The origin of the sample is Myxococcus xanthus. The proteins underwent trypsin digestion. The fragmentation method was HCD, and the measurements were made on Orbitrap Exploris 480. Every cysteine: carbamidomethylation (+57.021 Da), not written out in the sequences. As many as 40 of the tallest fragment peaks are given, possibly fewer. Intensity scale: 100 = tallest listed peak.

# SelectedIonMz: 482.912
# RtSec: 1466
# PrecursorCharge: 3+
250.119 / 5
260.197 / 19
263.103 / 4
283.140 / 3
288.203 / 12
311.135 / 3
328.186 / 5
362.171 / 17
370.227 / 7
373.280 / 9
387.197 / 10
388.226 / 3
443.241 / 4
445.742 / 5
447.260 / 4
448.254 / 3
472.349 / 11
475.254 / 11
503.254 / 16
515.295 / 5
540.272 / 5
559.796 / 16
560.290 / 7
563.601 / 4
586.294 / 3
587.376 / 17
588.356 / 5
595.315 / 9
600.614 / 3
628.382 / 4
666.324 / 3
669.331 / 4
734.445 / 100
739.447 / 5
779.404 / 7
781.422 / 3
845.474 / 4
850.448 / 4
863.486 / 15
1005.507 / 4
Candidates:
1. EGAALDDFLKPDR, probability 99%
Modified residues: none
Elemental formula: C63H99N17O22
Monoisotopic mass: 1445.7151 Da
Precursor neutral mass: 1445.714 Da
Order not fixed by the main ion series: E1-A3, P11-R13
Matched peaks:
b4-H2O: 311.135
y3: 387.197
y6++: 388.226
y7++: 445.742
y8++: 503.254
y4: 515.295
y9++: 559.796
y10++: 595.315
y5: 628.382
y8: 1005.507
Likely co-fragmented peptide: TEFDVILK, charge 2, m/z 482.77; its peaks: y2 260.197, y3 373.280, y4 472.349, y5 587.376, y6 734.445, y7 863.486